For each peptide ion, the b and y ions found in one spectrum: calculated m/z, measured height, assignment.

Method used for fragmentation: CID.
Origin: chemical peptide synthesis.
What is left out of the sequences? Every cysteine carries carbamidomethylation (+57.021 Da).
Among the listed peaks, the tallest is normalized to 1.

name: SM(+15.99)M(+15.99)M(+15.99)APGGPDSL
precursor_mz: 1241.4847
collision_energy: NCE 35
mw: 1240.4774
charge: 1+
peak_mz: [382.1101, 431.2137, 488.2351, 529.1455, 545.2566, 600.1826, 642.3093, 697.2354, 713.3464, 754.2568, 811.2783, 860.3818, 908.3311, 1007.4172, 1023.3580, 1110.3900, 1154.4526]
y: [0.001, 0.014, 0.016, 0.014, 0.007, 0.079, 1.000, 0.010, 0.117, 0.038, 0.130, 0.034, 0.006, 0.088, 0.090, 0.117, 0.002]
annotation: ["b3", "y4", "y5", "b4", "y6", "b5", "y7", "b6", "y8", "b7", "b8", "y9", "b9", "y10", "b10", "b11", "y11"]

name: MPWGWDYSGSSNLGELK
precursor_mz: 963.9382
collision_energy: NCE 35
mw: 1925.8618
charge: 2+
peak_mz: [389.2395, 415.1798, 424.2296, 446.2609, 472.2013, 496.2564, 559.3450, 635.3015, 658.2806, 673.3879, 728.3412, 756.8519, 760.4199, 773.3076, 847.4520, 849.8915, 898.4179, 904.4734, 936.3709, 991.5055, 1023.4029, 1080.4244, 1154.5688, 1167.4564, 1254.4884, 1269.5957, 1368.5314, 1455.6750, 1481.6155, 1512.6965, 1538.6368, 1667.6794, 1698.7759, 1780.7635, 1795.8286]
y: [0.015, 0.174, 0.009, 0.125, 0.080, 0.003, 0.076, 0.005, 0.141, 0.078, 0.022, 0.016, 0.150, 0.367, 0.149, 0.482, 0.866, 0.507, 0.165, 0.772, 0.089, 0.040, 0.905, 0.053, 0.028, 1.000, 0.052, 0.381, 0.113, 0.737, 0.027, 0.163, 0.255, 0.090, 0.023]
annotation: ["y3", "b3", "y8 2+", "y4", "b4", "y10 2+", "y5", "y12 2+", "b5", "y6", "y13 2+", "y14 2+", "y7", "b6", "y8", "y15 2+", "y16 2+", "y9", "b7", "y10", "b8", "b9", "y11", "b10", "b11", "y12", "b12", "y13", "b13", "y14", "b14", "b15", "y15", "b16", "y16"]

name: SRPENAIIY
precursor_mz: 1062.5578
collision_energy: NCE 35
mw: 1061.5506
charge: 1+
peak_mz: [295.1652, 341.1932, 408.2493, 470.2358, 479.2864, 584.2787, 593.3293, 655.3158, 722.3719, 768.3999, 819.4247, 881.4839, 975.5258]
y: [0.002, 0.109, 0.002, 0.253, 0.021, 0.140, 0.057, 0.179, 0.004, 0.438, 0.110, 1.000, 0.034]
annotation: ["y2", "b3", "y3", "b4", "y4", "b5", "y5", "b6", "y6", "b7", "y7", "b8", "y8"]

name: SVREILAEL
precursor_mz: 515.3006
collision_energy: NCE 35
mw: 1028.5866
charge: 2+
peak_mz: [187.1077, 261.1445, 293.1714, 332.1816, 343.2088, 349.7134, 385.2320, 422.2504, 445.2657, 449.7533, 472.2514, 558.3497, 585.3355, 687.3923, 698.4196, 769.4567, 843.4935, 898.4993]
y: [0.008, 0.091, 0.001, 0.105, 0.022, 0.001, 0.029, 0.001, 0.087, 1.000, 0.020, 0.003, 0.128, 0.012, 0.248, 0.375, 0.026, 0.272]
annotation: ["b2", "y2", "b5 2+", "y3", "b3", "b6 2+", "b7 2+", "y7 2+", "y4", "b8 2+", "b4", "y5", "b5", "y6", "b6", "b7", "y7", "b8"]

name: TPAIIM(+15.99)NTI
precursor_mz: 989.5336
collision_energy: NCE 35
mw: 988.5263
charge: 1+
peak_mz: [347.1925, 383.2289, 494.2279, 496.3130, 607.3120, 643.3484, 720.3961, 757.3913, 791.4332, 858.4390, 888.4859]
y: [0.028, 0.197, 0.218, 0.603, 0.378, 0.394, 0.167, 0.551, 0.099, 1.000, 0.096]
annotation: ["y3", "b4", "y4", "b5", "y5", "b6", "y6", "b7", "y7", "b8", "y8"]

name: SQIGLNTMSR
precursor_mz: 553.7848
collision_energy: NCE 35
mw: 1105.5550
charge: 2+
peak_mz: [175.1190, 216.0979, 262.1510, 304.6447, 329.1819, 361.1867, 386.2034, 389.6974, 393.1915, 446.2395, 494.2391, 499.2875, 510.2688, 608.2820, 613.3304, 714.3781, 721.3661, 778.3876, 845.4186, 891.4717, 932.4506, 1019.5302]
y: [0.010, 0.472, 0.066, 0.001, 0.225, 0.003, 0.047, 0.001, 0.056, 0.171, 0.104, 0.134, 0.020, 0.309, 0.038, 0.025, 0.134, 1.000, 0.031, 0.910, 0.017, 0.001]
annotation: ["y1", "b2", "y2", "y5 2+", "b3", "y6 2+", "b4", "y7 2+", "y3", "y8 2+", "y4", "b5", "y9 2+", "y5", "b6", "b7", "y6", "y7", "b8", "y8", "b9", "y9"]

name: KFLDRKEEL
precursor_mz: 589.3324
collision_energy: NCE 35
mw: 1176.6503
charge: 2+
peak_mz: [261.1445, 276.1707, 330.6950, 337.6952, 389.2547, 390.1871, 394.7425, 395.2087, 451.7507, 459.2638, 504.2816, 518.2820, 523.7851, 525.2849, 660.3828, 674.3832, 788.4777, 789.4101, 902.4942, 917.5203, 1046.5629, 1049.5626]
y: [0.027, 0.058, 0.001, 0.012, 0.036, 0.019, 0.063, 0.063, 0.047, 0.221, 0.313, 0.065, 1.000, 0.711, 0.090, 0.520, 0.192, 0.326, 0.556, 0.126, 0.006, 0.548]
annotation: ["y2", "b2", "b5 2+", "y5 2+", "b3", "y3", "b6 2+", "y6 2+", "y7 2+", "b7 2+", "b4", "y4", "b8 2+", "y8 2+", "b5", "y5", "b6", "y6", "y7", "b7", "b8", "y8"]

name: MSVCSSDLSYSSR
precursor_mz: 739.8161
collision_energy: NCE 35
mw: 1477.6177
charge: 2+
peak_mz: [219.0798, 262.1510, 318.1482, 349.1830, 356.6848, 414.1983, 478.1789, 501.2303, 512.2463, 565.2109, 581.2457, 599.2784, 630.7799, 652.2429, 674.2959, 712.3624, 767.2698, 827.3893, 880.3539, 914.4214, 967.3859, 1001.4534, 1130.4492, 1161.4841, 1217.4813, 1260.5525, 1304.5133, 1347.5845]
y: [0.016, 0.051, 0.064, 0.275, 0.001, 0.003, 0.122, 0.008, 0.476, 0.031, 0.269, 0.816, 0.607, 0.023, 0.107, 0.357, 0.141, 0.335, 0.132, 0.583, 0.092, 1.000, 0.093, 0.868, 0.033, 0.104, 0.012, 0.052]
annotation: ["b2", "y2", "b3", "y3", "y6 2+", "y7 2+", "b4", "y9 2+", "y4", "b5", "y10 2+", "y5", "y11 2+", "b6", "y12 2+", "y6", "b7", "y7", "b8", "y8", "b9", "y9", "b10", "y10", "b11", "y11", "b12", "y12"]

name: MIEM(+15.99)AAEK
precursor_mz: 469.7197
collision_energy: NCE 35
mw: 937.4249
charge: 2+
peak_mz: [147.1128, 245.1318, 276.1554, 283.1361, 347.1925, 374.1744, 404.1995, 418.2296, 521.2098, 565.2650, 592.2469, 663.2841, 694.3076, 792.3267, 807.3917]
y: [0.023, 0.244, 0.065, 0.001, 0.068, 0.043, 0.024, 0.059, 0.032, 0.091, 0.029, 0.078, 1.000, 0.083, 0.148]
annotation: ["y1", "b2", "y2", "y5 2+", "y3", "b3", "y7 2+", "y4", "b4", "y5", "b5", "b6", "y6", "b7", "y7"]

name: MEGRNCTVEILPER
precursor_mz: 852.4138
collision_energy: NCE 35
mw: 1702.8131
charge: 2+
peak_mz: [261.0904, 304.1616, 318.1118, 401.2143, 425.1707, 428.2504, 474.2129, 514.2984, 539.2263, 558.7896, 588.2559, 595.7682, 615.8110, 627.3824, 652.3103, 693.8616, 700.8367, 722.3723, 748.2865, 756.4250, 765.3580, 855.4935, 948.4026, 956.5411, 1077.4452, 1116.5718, 1190.5293, 1230.6147, 1303.6133, 1386.7158, 1400.6661, 1443.7373, 1529.7086, 1572.7799]
y: [0.008, 0.011, 0.001, 0.110, 0.020, 0.007, 0.036, 0.089, 0.019, 0.008, 0.025, 0.012, 0.004, 0.240, 0.008, 0.008, 0.024, 1.000, 0.016, 0.084, 0.012, 0.007, 0.029, 0.059, 0.214, 0.055, 0.072, 0.096, 0.243, 0.001, 0.001, 0.003, 0.126, 0.001]
annotation: ["b2", "y2", "b3", "y3", "b7 2+", "y7 2+", "b4", "y4", "b9 2+", "y9 2+", "b5", "b10 2+", "y10 2+", "y5", "b11 2+", "y11 2+", "b12 2+", "y12 2+", "b6", "y6", "b13 2+", "y7", "b8", "y8", "b9", "y9", "b10", "y10", "b11", "y11", "b12", "y12", "b13", "y13"]

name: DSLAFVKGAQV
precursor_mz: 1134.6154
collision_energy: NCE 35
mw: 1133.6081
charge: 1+
peak_mz: [316.1503, 317.1819, 374.2034, 387.1874, 502.2984, 534.2559, 601.3668, 633.3243, 748.4352, 761.4192, 818.4407, 819.4723, 889.4778, 932.5564, 1017.5364, 1019.5884]
y: [0.001, 0.001, 0.012, 0.055, 0.499, 0.218, 0.227, 0.442, 0.186, 0.077, 0.337, 0.150, 1.000, 0.055, 0.763, 0.631]
annotation: ["b3", "y3", "y4", "b4", "y5", "b5", "y6", "b6", "y7", "b7", "b8", "y8", "b9", "y9", "b10", "y10"]

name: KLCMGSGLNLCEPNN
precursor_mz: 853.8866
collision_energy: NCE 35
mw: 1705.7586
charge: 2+
peak_mz: [242.1863, 247.1037, 344.1565, 402.2169, 424.2119, 473.1991, 481.2333, 533.2574, 537.7754, 590.2789, 633.2297, 677.3109, 682.3120, 730.8384, 734.3324, 746.3138, 787.8598, 847.4164, 860.3567, 961.4594, 973.4407, 1030.4623, 1074.5435, 1117.4943, 1174.5157, 1234.5741, 1305.5562, 1363.6167, 1460.6694, 1465.5868, 1574.7124, 1578.6709]
y: [0.003, 0.012, 0.435, 0.018, 0.008, 0.074, 0.006, 0.036, 0.005, 0.022, 0.125, 0.070, 0.037, 0.029, 0.024, 0.092, 0.142, 0.022, 0.009, 0.149, 0.016, 0.059, 0.320, 0.028, 0.050, 0.265, 0.027, 1.000, 0.002, 0.030, 0.003, 0.001]
annotation: ["b2", "y2", "y3", "b3", "b8 2+", "y4", "b9 2+", "b4", "b10 2+", "b5", "y5", "b6", "b12 2+", "b13 2+", "b7", "y6", "b14 2+", "b8", "y7", "b9", "y8", "y9", "b10", "y10", "y11", "b11", "y12", "b12", "b13", "y13", "b14", "y14"]